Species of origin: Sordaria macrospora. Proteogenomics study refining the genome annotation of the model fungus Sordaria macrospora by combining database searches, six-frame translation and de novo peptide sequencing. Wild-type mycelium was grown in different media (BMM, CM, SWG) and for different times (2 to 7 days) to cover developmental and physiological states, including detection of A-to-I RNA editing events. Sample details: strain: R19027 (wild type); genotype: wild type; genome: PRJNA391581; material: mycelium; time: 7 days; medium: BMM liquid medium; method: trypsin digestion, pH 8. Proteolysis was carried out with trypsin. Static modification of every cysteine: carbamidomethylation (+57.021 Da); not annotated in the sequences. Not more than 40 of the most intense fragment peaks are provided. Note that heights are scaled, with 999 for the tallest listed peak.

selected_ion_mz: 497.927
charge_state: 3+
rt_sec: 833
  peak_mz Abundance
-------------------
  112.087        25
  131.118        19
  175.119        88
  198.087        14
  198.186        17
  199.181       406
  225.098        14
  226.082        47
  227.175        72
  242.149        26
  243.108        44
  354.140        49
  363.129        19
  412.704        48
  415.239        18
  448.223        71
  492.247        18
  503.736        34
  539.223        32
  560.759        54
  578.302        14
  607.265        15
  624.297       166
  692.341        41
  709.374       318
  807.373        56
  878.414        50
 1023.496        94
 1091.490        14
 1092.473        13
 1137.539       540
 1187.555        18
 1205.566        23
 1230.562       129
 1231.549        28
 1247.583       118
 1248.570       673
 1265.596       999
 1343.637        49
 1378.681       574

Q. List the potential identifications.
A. LLQNQADNYTRR (confidence 99%)

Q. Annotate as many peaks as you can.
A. imm. R-NH3 at 112.087, y1 at 175.119, a2 at 199.181, b2 at 227.175, int. LQ at 242.149, int. QN at 243.108, y6++ at 412.704, y3-NH3 at 415.239, y7++ at 448.223, p-NH3+++ at 492.247, y8-NH3++ at 503.736, y9-NH3++ at 560.759, y4-NH3 at 578.302, y10-H2O++ at 624.297, y5-NH3 at 692.341, y5 at 709.374, y6-NH3 at 807.373, y7-NH3 at 878.414, y8 at 1023.496, y9 at 1137.539, y10-H2O at 1247.583, y10-NH3 at 1248.570, y10 at 1265.596, y11 at 1378.681

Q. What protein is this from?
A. Senescence domain-containing protein (SMACR_00747, A0A8S8ZV82), residues 290 to 301.

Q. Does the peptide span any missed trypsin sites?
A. Cleavage did not occur after R11; the total is 1.